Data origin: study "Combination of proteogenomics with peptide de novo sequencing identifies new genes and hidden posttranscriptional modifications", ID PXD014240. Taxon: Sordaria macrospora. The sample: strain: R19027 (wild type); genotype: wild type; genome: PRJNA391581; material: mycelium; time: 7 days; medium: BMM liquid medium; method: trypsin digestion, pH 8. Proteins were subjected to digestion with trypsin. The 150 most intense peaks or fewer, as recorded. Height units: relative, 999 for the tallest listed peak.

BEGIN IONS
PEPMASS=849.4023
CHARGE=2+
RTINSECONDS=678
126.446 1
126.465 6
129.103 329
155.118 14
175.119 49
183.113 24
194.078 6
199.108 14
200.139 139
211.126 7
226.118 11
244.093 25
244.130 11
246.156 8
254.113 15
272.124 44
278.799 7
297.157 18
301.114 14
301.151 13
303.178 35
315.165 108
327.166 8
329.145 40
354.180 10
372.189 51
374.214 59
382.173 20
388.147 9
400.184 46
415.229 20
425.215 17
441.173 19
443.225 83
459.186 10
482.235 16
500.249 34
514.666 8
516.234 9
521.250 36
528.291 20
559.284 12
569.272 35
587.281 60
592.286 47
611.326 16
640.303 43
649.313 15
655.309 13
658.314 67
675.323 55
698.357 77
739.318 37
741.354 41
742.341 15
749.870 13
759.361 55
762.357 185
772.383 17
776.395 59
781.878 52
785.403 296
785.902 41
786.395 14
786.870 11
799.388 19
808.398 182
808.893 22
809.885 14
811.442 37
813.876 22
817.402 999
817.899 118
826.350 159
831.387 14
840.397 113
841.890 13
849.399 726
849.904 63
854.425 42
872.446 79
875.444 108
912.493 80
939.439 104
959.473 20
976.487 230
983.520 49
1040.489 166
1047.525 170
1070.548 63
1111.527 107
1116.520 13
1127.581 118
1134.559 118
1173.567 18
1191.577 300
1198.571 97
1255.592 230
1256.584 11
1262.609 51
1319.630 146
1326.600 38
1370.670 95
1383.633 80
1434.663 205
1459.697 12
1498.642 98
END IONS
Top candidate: AKDGAGSATLSM(ox)AM(ox)AGAR [almost certain]
PTMs: oxidation on M12 and oxidation on M14; Molecular formula: C66H116N22O26S2; Calculated mass: 1696.7873 Da; Precursor error: +1.6 ppm; Matched intensity: 76%; From protein: Malate dehydrogenase (SMACR_08400, A0A8S8ZBS2); Taxon: Sordaria macrospora; Order taken from the database: none
Peak assignments: 817.402 is precursor-CH4SO 2+ | 849.399 is precursor 2+ | 1191.577 is y13-CH4SO | 976.487 is y10-CH4SO | 1255.592 is y13 | 1434.663 is b16-H2O | 762.357 is b17 2+ | 1047.525 is y11-CH4SO | 1040.489 is y10 | 826.350 is y8 | 1319.630 is y15-CH4SO | 200.139 is b2 | 1134.559 is y12-CH4SO | 817.899 is precursor-CH4SO 2+ iso1 | 840.397 is precursor-H2O 2+ | 875.444 is y9-CH4SO | 315.165 is b3 | 1111.527 is y11 | 939.439 is y9 | 1498.642 is y16 | 1198.571 is y12 | 443.225 is b5 | 1383.633 is y15 | 872.446 is b10 | 658.314 is b8 | 849.904 is precursor 2+ iso1 | 587.281 is b7 | 374.214 is y4 | 759.361 is b9 | 675.323 is y7-CH4SO | 781.878 is y17-CH4SO 2+ | 372.189 is b4 | 1262.609 is y14-CH4SO | 175.119 is y1 | 592.286 is y6 | 640.303 is b8-H2O | 854.425 is b10-H2O | 741.354 is b9-H2O | 1326.600 is y14 | 739.318 is y7 | 521.250 is y5 | 303.178 is y3 | 569.272 is b7-H2O | 500.249 is b6 | 244.093 is internal-DGA | 183.113 is b2-NH3 | 813.876 is y17 2+ | 959.473 is b11 | 415.229 is a5 | 528.291 is y6-CH4SO | 297.157 is b3-H2O | 425.215 is b5-H2O | 482.235 is b6-H2O | 742.341 is b9-NH3 | 301.114 is internal-DGAG | 301.151 is internal-KDG | 655.309 is y14-NH3 2+ | 559.284 is a7 | 244.130 is internal-KD | 1256.584 is y13 iso1 | 354.180 is b4-H2O | 246.156 is y2